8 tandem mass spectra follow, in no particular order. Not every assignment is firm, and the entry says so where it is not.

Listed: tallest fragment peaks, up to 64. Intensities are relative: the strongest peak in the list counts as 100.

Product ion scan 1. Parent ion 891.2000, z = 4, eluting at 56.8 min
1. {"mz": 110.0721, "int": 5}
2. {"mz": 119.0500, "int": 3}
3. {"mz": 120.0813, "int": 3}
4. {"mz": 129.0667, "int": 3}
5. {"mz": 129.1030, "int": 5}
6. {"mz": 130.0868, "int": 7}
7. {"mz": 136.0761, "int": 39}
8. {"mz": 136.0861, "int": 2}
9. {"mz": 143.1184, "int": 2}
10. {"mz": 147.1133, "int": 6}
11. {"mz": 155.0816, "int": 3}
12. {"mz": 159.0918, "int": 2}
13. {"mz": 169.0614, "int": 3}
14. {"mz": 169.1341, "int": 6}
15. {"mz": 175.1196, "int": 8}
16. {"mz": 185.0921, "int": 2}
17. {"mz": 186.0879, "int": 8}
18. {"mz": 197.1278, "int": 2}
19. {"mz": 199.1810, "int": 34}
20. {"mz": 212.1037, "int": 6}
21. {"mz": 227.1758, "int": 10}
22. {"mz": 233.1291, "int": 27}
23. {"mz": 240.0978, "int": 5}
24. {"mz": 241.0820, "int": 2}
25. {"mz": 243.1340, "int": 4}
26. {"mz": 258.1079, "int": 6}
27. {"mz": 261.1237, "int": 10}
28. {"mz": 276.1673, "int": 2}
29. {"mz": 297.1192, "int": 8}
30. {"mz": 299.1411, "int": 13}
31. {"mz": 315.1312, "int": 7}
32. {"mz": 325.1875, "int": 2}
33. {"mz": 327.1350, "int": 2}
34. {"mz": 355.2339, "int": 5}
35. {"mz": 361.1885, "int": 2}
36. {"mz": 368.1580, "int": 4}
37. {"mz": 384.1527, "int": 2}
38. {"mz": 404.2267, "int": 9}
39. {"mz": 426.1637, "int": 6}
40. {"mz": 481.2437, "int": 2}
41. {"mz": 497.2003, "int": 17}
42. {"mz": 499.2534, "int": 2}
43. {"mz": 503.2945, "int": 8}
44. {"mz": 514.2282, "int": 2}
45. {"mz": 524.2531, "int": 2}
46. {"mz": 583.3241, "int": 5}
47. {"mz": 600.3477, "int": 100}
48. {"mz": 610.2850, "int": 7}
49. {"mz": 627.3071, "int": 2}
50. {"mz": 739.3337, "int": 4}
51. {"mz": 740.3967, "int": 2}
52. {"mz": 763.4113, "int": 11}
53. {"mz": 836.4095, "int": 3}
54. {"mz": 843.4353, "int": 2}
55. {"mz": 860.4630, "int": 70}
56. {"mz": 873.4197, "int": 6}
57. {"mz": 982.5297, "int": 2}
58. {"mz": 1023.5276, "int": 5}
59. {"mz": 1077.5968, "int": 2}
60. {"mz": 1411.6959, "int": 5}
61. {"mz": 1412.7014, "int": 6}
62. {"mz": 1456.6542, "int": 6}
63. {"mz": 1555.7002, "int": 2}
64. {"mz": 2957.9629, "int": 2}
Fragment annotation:
175.1196: y1 +R
276.1673: y2 +T
404.2267: y3 +Q
503.2945: y4 +V
600.3477: y5 +P
763.4113: y6 +Y
860.4630: y7 +P
1023.5276: y8 +Y
1411.6959: y12
583.3241: y5-NH3
843.4353: y7-NH3
169.1341: internal-PV-CO
185.0921: internal-PS
186.0879: internal-GQ
197.1278: internal-PV
199.1810: internal-LL-CO
227.1758: internal-LL
233.1291: internal-YP-CO
243.1340: internal-LQ[+0.9840]
261.1237: internal-YP
297.1192: internal-EGQ-H2O
315.1312: internal-EGQ
325.1875: internal-PVQ
120.0813: imm. F
136.0761: imm. Y
1412.7014: y12 iso1
Possible identities: {"IKGGSFRLLQ[+0.9840]EGQALEYVC[+57.0215]PSGFYPYPVQTR": 0.40, "IKGGSFRLLQEGQ[+0.9840]ALEYVC[+57.0215]PSGFYPYPVQTR": 0.35, "IKGGSFRLLQEGQALEYVC[+57.0215]PSGFYPYPVQTR via the M+1 peak": 0.10}
Taxon: Homo sapiens

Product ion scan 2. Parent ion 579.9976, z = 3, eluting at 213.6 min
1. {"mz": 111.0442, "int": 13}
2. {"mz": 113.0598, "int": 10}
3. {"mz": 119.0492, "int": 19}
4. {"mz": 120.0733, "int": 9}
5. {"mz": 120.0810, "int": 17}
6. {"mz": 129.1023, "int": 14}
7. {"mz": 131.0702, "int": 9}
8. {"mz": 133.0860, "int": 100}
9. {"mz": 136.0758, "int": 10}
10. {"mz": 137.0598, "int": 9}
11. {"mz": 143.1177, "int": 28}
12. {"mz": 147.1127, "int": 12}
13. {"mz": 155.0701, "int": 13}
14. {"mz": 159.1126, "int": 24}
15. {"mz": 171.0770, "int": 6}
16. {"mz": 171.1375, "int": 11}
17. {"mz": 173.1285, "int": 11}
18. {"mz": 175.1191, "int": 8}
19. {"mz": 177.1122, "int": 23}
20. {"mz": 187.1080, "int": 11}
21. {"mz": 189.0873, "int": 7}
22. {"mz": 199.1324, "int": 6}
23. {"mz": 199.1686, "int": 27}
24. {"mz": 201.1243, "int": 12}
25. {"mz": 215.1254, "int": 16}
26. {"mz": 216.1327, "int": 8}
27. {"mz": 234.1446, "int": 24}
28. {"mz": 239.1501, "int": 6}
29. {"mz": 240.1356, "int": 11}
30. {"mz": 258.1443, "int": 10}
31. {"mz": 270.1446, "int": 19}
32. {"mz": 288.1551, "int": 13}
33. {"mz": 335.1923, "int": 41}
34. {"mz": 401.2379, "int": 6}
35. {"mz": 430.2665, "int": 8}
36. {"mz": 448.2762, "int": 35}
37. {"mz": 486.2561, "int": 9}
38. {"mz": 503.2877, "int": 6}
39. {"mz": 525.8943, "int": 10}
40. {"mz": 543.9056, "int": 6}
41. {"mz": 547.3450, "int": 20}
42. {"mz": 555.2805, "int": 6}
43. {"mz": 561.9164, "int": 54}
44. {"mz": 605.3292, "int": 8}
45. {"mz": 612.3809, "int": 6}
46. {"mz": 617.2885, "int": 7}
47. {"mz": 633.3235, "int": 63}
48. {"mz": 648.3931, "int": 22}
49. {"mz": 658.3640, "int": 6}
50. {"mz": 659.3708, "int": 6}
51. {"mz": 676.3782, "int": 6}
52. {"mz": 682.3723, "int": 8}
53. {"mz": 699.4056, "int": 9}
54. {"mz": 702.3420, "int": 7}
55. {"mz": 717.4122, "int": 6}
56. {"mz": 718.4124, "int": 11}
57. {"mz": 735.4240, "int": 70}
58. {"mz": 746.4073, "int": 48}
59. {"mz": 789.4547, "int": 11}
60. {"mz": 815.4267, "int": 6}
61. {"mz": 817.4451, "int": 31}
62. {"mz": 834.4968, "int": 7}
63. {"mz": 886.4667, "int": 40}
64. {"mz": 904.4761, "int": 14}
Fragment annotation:
147.1127: y1 +K
234.1446: y2 +S
335.1923: y3 +T
448.2762: y4 +L
547.3450: y5 +V
648.3931: y6 +T
735.4240: y7 +S
834.4968: y8 +V
486.2561: b4
633.3235: b5 +F
746.4073: b6 +L
817.4451: b7 +A
904.4761: b8 +S
129.1023: y1-H2O
216.1327: y2-H2O
430.2665: y4-H2O
717.4122: y7-H2O
886.4667: b8-H2O
605.3292: a5
718.4124: a6
789.4547: a7
159.1126: internal-SV-CO
171.0770: internal-ST-H2O
173.1285: internal-TV-CO
187.1080: internal-SV
189.0873: internal-ST
201.1243: internal-TV
240.1356: internal-ASV-H2O
258.1443: internal-ASV
270.1446: internal-VST-H2O
288.1551: internal-VST
401.2379: internal-STVL
120.0810: imm. F
Possible identities: {"[+42.0106]-SLDKFLASVSTVLTSK": 0.99}
Theoretical neutral mass: 1736.9560 Da; Share of listed intensity explained: 59%; Taxon: Homo sapiens; Order not shown by the fragments: S1-K4

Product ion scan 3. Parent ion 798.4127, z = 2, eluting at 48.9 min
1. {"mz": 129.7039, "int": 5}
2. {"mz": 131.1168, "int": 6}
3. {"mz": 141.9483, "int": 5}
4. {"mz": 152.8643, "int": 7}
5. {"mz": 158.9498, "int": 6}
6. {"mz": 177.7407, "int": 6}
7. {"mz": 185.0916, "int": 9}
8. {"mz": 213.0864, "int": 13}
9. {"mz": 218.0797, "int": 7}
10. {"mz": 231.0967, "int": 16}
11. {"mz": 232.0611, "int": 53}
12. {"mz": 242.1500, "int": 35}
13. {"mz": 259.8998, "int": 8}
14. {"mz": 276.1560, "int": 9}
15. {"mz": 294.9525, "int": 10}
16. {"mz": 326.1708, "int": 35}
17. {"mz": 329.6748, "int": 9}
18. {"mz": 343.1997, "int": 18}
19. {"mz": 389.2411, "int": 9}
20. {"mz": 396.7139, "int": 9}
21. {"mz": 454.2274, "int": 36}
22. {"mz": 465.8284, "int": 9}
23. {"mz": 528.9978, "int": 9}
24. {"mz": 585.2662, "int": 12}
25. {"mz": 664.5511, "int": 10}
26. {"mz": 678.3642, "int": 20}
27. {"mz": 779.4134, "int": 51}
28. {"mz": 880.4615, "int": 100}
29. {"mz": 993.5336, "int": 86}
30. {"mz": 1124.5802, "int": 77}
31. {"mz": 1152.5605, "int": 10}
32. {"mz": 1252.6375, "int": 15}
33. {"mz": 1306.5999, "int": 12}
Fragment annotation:
276.1560: y2 +EK
389.2411: y3 +L
678.3642: y6 +STT
779.4134: y7 +T
880.4615: y8 +T
993.5336: y9 +L
1124.5802: y10 +M
1252.6375: y11 +Q
231.0967: b2 +ET
213.0864: b2-H2O
326.1708: b3-H2O
454.2274: b4-H2O
585.2662: b5-H2O
242.1500: internal-LQ
Possible identities: {"ETLQMLTTSTTLEK": 0.99}
Theoretical neutral mass: 1594.8124 Da; Share of listed intensity explained: 71%; Taxon: Homo sapiens; Order not shown by the fragments: E1-T2, S9-T11, E13-K14

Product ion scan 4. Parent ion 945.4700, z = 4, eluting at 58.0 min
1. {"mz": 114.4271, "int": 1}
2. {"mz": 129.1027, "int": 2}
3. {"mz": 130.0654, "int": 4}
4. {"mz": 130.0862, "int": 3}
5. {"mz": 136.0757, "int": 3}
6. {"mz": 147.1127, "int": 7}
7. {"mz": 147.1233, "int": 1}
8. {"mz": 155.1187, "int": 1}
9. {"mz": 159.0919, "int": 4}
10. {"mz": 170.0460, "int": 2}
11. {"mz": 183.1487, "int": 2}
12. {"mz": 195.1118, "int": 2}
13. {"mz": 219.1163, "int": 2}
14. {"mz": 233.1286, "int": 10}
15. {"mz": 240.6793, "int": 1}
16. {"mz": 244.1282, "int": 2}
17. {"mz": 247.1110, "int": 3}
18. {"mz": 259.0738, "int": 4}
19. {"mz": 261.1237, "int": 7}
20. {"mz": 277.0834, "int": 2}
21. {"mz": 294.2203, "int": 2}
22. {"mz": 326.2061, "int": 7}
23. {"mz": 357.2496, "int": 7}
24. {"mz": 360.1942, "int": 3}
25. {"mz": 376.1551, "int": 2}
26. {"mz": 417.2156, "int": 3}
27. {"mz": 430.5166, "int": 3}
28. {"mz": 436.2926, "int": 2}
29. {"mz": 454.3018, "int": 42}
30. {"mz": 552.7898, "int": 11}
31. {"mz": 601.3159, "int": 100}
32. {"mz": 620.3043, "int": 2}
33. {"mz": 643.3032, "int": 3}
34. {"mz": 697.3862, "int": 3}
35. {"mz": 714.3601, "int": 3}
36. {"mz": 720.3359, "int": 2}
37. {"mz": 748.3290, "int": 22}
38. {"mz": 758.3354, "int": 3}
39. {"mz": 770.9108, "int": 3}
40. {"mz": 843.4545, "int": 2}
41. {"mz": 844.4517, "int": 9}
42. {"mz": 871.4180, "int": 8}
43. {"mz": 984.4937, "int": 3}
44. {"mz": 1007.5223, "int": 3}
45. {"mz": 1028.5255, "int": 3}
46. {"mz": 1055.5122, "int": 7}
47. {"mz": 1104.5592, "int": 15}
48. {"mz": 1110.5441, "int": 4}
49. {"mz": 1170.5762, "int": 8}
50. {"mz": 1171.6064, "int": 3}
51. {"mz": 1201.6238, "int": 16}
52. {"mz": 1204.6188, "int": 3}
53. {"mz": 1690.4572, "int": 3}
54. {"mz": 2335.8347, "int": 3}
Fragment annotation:
643.3032: b6-H2O
183.1487: a2
136.0757: imm. Y
159.0919: imm. W
Possible identities: {"LPYGTEVDIWSLGIM[+15.9949]VIEMIDGEPPYFNEPPLQ": 0.30, "LPYGTEVDIWSLGIMVIEM[+15.9949]IDGEPPYFNEPPLQ": 0.30, "TSSPAIQNSVEDELEMATVRHRPEALELLEAQSK": 0.15}

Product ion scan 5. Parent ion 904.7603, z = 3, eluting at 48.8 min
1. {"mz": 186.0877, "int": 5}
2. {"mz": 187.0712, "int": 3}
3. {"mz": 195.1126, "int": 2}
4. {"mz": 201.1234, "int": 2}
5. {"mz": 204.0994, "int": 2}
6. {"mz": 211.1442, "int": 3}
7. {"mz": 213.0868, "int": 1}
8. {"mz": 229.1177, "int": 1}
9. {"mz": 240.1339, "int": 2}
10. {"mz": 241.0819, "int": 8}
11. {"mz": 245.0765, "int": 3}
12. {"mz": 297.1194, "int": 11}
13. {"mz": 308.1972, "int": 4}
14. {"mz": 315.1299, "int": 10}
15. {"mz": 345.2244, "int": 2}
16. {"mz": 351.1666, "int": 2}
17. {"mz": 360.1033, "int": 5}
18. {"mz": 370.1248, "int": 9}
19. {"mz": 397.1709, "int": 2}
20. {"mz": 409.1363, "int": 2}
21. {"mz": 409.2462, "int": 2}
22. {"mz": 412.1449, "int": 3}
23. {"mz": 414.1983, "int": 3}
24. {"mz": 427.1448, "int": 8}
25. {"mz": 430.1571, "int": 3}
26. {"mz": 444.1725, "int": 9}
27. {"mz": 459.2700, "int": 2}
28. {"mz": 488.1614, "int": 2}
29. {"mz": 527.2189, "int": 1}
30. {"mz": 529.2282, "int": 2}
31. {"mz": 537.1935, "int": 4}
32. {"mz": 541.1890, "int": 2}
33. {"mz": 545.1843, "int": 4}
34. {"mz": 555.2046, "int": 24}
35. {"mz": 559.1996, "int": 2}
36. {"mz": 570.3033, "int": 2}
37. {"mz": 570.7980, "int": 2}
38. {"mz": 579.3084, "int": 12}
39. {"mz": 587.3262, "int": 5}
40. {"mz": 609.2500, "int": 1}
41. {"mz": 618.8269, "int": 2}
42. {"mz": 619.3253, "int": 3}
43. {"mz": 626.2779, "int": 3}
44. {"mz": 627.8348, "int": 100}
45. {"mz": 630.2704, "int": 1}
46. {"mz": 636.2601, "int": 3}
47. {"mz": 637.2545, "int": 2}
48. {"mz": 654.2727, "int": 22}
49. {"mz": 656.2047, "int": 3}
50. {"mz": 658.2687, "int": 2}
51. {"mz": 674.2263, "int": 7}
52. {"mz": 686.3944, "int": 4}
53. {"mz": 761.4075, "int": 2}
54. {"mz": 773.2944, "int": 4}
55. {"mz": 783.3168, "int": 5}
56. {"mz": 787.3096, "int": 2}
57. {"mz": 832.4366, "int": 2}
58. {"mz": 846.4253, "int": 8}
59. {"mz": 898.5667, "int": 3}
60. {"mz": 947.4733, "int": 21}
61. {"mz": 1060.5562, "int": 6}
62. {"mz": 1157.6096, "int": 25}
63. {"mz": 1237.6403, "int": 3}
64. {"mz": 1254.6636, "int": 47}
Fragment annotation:
345.2244: y3 +GLR
459.2700: y4 +N
587.3262: y5 +Q
686.3944: y6 +V
846.4253: y7 +C[+57.0215]
947.4733: y8 +T
1060.5562: y9 +I
1157.6096: y10 +P
579.3084: y10++
1254.6636: y11 +P
627.8348: y11++
444.1725: b4
570.3033: y5-NH3
570.7980: y10-NH3++
1237.6403: y11-NH3
618.8269: y11-H2O++
619.3253: y11-NH3++
241.0819: b2-NH3
370.1248: b3-NH3
427.1448: b4-NH3
555.2046: b5-NH3
654.2727: b6-NH3
783.3168: b7-NH3
186.0877: internal-GQ
187.0712: internal-EG
195.1126: internal-PP
201.1234: internal-VE-CO
211.1442: internal-IP
229.1177: internal-VE
245.0765: internal-DE
297.1194: internal-EGQ-H2O
308.1972: internal-IPP
315.1299: internal-EGQ
360.1033: internal-DED
409.2462: internal-PPIT
414.1983: internal-EGQV
430.1571: internal-EGQD
488.1614: internal-QDED
Possible identities: {"QEEGQVEGQDEDIPPITC[+57.0215]VQNGLR via the M+1 peak": 0.90}
Theoretical neutral mass: 2710.2504 Da; Share of listed intensity explained: 86%; Taxon: Homo sapiens; Order not shown by the fragments: Q1-G4, Q5-I13, G22-R24

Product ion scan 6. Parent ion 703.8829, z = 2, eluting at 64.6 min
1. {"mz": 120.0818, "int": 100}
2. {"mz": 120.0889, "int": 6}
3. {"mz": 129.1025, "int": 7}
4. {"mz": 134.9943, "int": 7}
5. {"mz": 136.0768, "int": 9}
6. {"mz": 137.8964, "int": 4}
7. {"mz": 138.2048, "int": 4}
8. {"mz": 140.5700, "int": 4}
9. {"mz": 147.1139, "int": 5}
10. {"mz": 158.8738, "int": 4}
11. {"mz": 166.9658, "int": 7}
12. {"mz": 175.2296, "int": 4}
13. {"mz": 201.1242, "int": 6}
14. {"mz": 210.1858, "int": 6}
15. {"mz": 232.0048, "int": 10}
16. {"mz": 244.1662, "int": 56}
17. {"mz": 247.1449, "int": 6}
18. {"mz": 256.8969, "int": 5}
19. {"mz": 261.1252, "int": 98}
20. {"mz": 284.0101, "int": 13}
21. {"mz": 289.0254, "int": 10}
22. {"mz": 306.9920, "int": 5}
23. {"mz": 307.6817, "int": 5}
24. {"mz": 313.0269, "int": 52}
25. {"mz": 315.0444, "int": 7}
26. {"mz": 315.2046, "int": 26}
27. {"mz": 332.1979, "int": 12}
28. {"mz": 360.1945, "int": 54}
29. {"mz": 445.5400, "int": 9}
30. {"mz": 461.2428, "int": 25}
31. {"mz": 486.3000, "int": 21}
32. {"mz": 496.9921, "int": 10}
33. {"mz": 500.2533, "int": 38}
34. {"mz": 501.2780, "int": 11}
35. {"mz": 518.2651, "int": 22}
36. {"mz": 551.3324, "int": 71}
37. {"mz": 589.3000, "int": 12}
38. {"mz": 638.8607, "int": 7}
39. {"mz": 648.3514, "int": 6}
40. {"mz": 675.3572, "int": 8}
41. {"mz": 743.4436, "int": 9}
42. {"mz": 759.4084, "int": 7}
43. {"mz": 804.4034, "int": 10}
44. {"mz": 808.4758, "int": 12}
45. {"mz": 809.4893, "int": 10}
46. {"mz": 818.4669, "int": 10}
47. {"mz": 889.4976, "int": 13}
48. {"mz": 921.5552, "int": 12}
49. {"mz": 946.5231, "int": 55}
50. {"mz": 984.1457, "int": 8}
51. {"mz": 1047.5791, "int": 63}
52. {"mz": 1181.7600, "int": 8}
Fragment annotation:
147.1139: y1 +K
244.1662: y2 +P
315.2046: y3 +A
648.3514: y5 +FW
818.4669: y7 +LG
889.4976: y8 +A
946.5231: y9 +G
1047.5791: y10 +T
261.1252: b2 +[+42.0106]-AF
360.1945: b3 +V
461.2428: b4 +T
518.2651: b5 +G
589.3000: b6 +A
759.4084: b8 +LG
129.1025: y1-H2O
500.2533: b5-H2O
332.1979: a3
201.1242: internal-VT
247.1449: internal-FV
120.0818: imm. F
Possible identities: {"[+42.0106]-AFVTGALGFWAPK": 0.99}
Theoretical neutral mass: 1405.7394 Da; Share of listed intensity explained: 63%; Taxon: Homo sapiens; Order not shown by the fragments: A1-F2, L7-G8, F9-W10

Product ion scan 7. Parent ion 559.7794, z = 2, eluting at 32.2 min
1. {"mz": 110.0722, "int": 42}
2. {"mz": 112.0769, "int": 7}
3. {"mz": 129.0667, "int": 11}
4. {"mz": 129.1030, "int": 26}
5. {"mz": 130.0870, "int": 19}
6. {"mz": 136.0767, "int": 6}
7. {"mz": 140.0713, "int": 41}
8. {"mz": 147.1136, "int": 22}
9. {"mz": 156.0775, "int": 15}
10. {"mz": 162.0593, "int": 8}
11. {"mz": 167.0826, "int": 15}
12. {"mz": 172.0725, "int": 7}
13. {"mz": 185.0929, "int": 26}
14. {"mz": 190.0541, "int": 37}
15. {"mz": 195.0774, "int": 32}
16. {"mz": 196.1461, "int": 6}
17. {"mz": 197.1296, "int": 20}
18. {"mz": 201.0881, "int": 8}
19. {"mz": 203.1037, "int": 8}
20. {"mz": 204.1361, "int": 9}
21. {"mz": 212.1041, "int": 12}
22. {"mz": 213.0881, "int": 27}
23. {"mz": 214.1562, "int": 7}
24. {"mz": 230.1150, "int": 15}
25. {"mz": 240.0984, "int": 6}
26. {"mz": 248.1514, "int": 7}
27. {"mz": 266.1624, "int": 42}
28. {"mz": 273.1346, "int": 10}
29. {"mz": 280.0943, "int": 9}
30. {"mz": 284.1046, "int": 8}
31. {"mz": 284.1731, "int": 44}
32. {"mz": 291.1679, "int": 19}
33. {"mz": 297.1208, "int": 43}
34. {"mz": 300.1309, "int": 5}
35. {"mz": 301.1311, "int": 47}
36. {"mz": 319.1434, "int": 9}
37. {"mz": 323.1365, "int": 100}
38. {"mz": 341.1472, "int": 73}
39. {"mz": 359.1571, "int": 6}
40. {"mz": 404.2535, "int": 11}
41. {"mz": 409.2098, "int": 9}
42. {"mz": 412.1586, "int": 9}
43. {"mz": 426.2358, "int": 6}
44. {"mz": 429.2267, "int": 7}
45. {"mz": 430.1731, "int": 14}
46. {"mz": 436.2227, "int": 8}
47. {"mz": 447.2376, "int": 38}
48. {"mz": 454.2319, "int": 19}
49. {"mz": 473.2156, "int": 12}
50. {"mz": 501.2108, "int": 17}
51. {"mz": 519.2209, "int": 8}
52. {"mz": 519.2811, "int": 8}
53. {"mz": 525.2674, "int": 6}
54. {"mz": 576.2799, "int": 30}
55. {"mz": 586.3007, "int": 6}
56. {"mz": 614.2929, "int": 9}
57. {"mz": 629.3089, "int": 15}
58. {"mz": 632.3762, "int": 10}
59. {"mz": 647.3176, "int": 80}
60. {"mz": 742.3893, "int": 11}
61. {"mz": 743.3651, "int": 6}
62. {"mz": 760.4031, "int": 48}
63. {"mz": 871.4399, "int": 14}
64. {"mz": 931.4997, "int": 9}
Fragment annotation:
147.1136: y1 +K
284.1731: y2 +H
447.2376: y3 +Y
576.2799: y4 +E
647.3176: y5 +A
760.4031: y6 +L
359.1571: b3 +ETQ
129.1030: y1-H2O
130.0870: y1-NH3
266.1624: y2-H2O
429.2267: y3-H2O
629.3089: y5-H2O
742.3893: y6-H2O
871.4399: y7-NH3
436.2227: y7-NH3++
213.0881: b2-H2O
341.1472: b3-H2O
454.2319: b4-H2O
525.2674: b5-H2O
203.1037: a2
201.0881: internal-AE
212.1041: internal-TQ-H2O
230.1150: internal-TQ
273.1346: internal-YH-CO
301.1311: internal-YH
430.1731: internal-EYH
501.2108: internal-AEYH
110.0722: imm. H
136.0767: imm. Y
Possible identities: {"ETQLAEYHK": 0.99}
Theoretical neutral mass: 1117.5404 Da; Share of listed intensity explained: 56%; Taxon: Homo sapiens; Order not shown by the fragments: E1-Q3

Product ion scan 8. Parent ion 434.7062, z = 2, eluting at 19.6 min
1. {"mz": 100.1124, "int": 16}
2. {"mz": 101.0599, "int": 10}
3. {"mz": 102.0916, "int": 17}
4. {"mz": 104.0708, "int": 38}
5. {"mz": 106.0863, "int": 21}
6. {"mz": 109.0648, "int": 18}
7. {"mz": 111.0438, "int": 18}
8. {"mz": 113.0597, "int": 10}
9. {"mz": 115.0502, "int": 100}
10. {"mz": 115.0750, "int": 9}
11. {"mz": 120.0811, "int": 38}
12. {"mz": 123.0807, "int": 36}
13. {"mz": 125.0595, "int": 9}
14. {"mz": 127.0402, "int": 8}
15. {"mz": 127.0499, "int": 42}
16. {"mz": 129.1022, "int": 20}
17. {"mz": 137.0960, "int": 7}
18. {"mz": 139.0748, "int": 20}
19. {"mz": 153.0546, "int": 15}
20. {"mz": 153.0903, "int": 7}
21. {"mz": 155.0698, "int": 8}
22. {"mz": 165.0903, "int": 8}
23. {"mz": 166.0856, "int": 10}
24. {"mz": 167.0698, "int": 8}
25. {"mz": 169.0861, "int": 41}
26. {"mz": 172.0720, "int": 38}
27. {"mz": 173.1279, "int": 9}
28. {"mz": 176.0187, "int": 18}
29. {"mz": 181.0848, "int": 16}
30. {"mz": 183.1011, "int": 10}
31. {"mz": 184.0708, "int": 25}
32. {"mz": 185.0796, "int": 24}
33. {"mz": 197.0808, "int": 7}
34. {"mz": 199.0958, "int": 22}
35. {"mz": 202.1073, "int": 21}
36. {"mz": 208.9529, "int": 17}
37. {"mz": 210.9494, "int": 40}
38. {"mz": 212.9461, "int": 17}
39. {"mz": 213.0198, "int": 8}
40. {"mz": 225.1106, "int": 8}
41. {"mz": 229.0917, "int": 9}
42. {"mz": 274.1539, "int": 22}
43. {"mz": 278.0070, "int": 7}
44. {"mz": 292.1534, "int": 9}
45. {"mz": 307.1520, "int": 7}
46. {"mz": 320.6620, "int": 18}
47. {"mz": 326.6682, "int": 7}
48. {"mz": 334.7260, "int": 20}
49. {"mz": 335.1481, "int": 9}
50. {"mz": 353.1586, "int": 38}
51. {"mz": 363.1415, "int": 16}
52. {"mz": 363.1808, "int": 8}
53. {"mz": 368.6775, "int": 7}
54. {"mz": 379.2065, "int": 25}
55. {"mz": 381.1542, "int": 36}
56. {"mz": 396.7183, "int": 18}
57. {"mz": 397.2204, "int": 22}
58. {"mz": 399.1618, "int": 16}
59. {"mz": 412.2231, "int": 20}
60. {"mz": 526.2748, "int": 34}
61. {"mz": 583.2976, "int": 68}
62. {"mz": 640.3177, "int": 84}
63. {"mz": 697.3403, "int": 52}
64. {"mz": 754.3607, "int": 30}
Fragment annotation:
166.0856: y1 +F
379.2065: y3 +RG
526.2748: y4 +F
583.2976: y5 +G
292.1534: y5++
640.3177: y6 +G
320.6620: y6++
697.3403: y7 +G
754.3607: y8 +G
115.0502: b2 +GG
172.0720: b3 +G
229.0917: b4 +G
120.0811: imm. F
Possible identities: {"GGGGGGFRGF": 0.99}
Theoretical neutral mass: 867.3987 Da; Share of listed intensity explained: 37%; Taxon: Homo sapiens; Order not shown by the fragments: R8-G9

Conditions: Sample source (organism): Homo sapiens. Fragmentation was done with HCD.